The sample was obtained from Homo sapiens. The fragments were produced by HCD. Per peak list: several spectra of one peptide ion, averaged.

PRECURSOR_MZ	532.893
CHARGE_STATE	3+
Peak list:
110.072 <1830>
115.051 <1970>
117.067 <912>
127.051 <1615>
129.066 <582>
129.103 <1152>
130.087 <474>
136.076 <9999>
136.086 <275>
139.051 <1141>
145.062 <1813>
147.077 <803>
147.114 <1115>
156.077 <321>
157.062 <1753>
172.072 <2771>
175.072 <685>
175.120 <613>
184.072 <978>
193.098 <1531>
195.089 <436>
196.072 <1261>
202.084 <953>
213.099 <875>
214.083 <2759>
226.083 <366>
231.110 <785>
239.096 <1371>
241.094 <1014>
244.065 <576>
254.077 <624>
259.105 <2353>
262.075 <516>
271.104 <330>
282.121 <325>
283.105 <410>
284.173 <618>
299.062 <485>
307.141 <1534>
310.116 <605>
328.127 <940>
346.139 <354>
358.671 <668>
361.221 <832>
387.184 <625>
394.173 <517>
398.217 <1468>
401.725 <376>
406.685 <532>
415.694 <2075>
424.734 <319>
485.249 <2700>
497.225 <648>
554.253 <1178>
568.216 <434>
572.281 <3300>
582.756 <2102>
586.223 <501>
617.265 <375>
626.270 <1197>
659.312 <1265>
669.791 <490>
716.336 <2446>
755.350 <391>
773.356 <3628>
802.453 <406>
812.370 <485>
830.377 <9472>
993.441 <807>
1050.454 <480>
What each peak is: 110.072 is immonium H; 115.051 is b2; 117.067 is internal-GS-CO; 127.051 is internal-GS-H2O; 129.103 is y1-H2O; 130.087 is y1-NH3; 136.076 is immonium Y; 145.062 is internal-GS; 147.077 is internal-SS-CO; 147.114 is y1; 157.062 is internal-SS-H2O; 172.072 is b3; 175.072 is internal-SS; 184.072 is internal-GGS-H2O; 195.089 is internal-GH; 202.084 is internal-GGS; 231.110 is a4; 241.094 is b4-H2O; 259.105 is b4; 284.173 is y2; 328.127 is b5-H2O; 346.139 is b5; 358.671 is y8²⁺; 387.184 is y9²⁺; 398.217 is y4; 406.685 is y10-H2O²⁺; 415.694 is y10²⁺; 485.249 is y5; 497.225 is y11²⁺; 554.253 is y13²⁺; 572.281 is y6; 582.756 is y14²⁺; 586.223 is b9-H2O; 617.265 is y15-H2O²⁺; 626.270 is y15²⁺; 659.312 is y7; 669.791 is y16²⁺; 716.336 is y8; 755.350 is y9-H2O; 773.356 is y9; 812.370 is y10-H2O; 830.377 is y10; 993.441 is y11; 1050.454 is y12
Peptide: GGGSSSGGGYGGGSSSGGHK [very strong]
Modified residues: none
Species: Homo sapiens
Residues the ladder does not order: none